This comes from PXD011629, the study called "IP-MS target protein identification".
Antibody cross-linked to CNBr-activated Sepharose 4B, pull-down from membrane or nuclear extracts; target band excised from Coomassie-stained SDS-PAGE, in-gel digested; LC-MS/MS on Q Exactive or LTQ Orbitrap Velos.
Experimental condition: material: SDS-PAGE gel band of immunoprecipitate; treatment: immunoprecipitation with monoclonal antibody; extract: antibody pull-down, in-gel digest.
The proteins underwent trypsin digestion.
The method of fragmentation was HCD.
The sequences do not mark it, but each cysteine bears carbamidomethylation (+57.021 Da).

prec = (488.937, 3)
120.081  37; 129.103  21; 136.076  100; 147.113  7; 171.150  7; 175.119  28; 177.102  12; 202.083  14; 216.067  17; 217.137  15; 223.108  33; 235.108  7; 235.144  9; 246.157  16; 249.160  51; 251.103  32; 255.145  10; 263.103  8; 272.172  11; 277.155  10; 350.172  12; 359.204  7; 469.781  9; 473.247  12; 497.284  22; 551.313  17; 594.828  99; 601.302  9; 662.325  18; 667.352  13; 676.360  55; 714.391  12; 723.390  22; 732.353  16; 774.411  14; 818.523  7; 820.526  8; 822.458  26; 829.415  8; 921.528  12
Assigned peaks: y1 (175.12), y2 (272.17), y4 (497.28), y8^2 (469.78), y9^2 (551.31), y10^2 (594.83), y11^2 (676.36), b2 (277.16), y2-NH3 (255.15), y6-NH3 (723.39), y7-NH3 (822.46), y8-NH3 (921.53), y11-H2O^2 (667.35), a2 (249.16), int(YS-CO) (223.11), int(YS) (251.10), int(SYV) (350.17), imm(Y) (136.08)
Call: IYSYVVSRPQPR
How sure: high, 99%
Molecular formula: C67H105N19O18
Theoretical neutral mass: 1463.7885 Da
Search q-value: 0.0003
Precursor neutral mass: 1463.789 Da
Residues whose order the peaks leave open: V5-R8, P9-Q10
Probable co-eluting peptide: FDLQNPSR (2+, m/z 488.75): b2 (263.10), y3 (359.20), y4 (473.25), y5 (601.30), y6 (714.39), y7 (829.42)